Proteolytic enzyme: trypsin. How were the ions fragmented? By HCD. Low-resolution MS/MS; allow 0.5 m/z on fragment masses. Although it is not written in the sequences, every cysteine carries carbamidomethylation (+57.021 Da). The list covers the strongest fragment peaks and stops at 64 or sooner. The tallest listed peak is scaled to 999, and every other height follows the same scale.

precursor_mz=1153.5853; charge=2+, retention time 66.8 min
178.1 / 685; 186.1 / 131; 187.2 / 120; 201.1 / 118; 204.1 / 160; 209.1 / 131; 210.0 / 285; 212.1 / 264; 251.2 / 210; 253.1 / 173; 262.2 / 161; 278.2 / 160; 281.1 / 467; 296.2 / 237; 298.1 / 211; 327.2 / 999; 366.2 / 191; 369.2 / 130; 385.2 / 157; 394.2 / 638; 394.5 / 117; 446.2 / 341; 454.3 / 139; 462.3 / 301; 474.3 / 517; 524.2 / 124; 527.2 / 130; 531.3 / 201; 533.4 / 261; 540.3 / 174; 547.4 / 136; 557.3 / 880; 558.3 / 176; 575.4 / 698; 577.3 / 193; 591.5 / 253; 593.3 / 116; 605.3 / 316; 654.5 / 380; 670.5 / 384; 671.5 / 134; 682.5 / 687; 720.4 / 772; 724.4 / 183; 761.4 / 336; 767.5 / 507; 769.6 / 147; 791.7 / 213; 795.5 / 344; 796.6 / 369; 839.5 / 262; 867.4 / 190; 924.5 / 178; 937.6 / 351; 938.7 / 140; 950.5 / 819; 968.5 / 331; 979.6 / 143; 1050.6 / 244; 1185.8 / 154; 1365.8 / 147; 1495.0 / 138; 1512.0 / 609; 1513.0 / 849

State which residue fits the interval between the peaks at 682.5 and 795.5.
Subtraction gives 113.0, which matches the residue mass of leucine or isoleucine (L/I) (113.1).

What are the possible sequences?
{"VTLACHLPNDFTPAVHASLDK": "99%"}

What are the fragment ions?
201.1 is b2, 262.2 is y2, 296.2 is b3-H2O, 385.2 is b4, 462.3 is y4, 527.2 is b5-H2O, 533.4 is y5, 654.5 is a6, 670.5 is y6, 671.5 is y6 isotope, 682.5 is b6, 767.5 is a7, 769.6 is y7, 795.5 is b7, 937.6 is y9, 938.7 is y9 isotope, 1185.8 is y11, 1512.0 is y14

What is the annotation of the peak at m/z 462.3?
m/z 462.3 is identified as y4, representing the last 4 residues (SLDK), charge 1+.